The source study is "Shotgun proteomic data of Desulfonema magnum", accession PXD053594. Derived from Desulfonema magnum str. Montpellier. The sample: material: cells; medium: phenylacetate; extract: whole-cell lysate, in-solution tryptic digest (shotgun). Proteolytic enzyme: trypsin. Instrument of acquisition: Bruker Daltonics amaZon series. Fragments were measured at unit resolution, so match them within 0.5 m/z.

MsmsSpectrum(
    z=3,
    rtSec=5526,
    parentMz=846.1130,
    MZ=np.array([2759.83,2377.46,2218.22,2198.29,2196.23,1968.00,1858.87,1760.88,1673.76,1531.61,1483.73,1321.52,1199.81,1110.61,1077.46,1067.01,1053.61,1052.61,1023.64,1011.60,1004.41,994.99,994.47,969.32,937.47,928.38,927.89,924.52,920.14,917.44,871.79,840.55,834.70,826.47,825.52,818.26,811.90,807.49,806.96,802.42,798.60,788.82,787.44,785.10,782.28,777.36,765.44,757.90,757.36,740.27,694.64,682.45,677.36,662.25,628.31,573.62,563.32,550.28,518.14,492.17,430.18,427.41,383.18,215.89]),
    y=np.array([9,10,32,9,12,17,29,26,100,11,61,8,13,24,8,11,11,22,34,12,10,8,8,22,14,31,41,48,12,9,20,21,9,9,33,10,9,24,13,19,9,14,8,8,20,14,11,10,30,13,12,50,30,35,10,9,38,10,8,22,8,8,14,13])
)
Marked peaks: 550.28 (y5); 777.36 (y7); 924.52 (y8); 1023.64 (y9); 1483.73 (y13); 927.89 (y16(2+)); 1077.46 (y19(2+)); 383.18 (b3); 682.45 (b6); 427.41 (b11(3+)); 757.36 (b13(2+)); 1858.87 (b16); 994.47 (b17(2+)); 2218.22 (b19); 740.27 (b19(3+)); 518.14 (b9-18(2+)); 871.79 (b15-18(2+)); 806.96 (y14(2+) or b14(2+)); 840.55 (parent-18(3+))
Sequence: ILRPSDNKEPESFVFVQC[Carbamidomethyl]AGSR
Confidence: 90%
Competing matches: -
Mods: carbamidomethylation on C18
Elemental formula: C110H174N32O35S
Theoretical neutral mass: 2535.2540 Da
Mass error: +24.9 ppm
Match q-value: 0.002
Source protein: Quinone interacting membrane bound oxidoreductase, subunit A (qmoA, A0A975BUM0)
Organism: Desulfonema magnum
Stretches of unproven order: I1-R3, P4-D6, N7-E9, P10-E11, S12-F13, C18-A19, G20-R22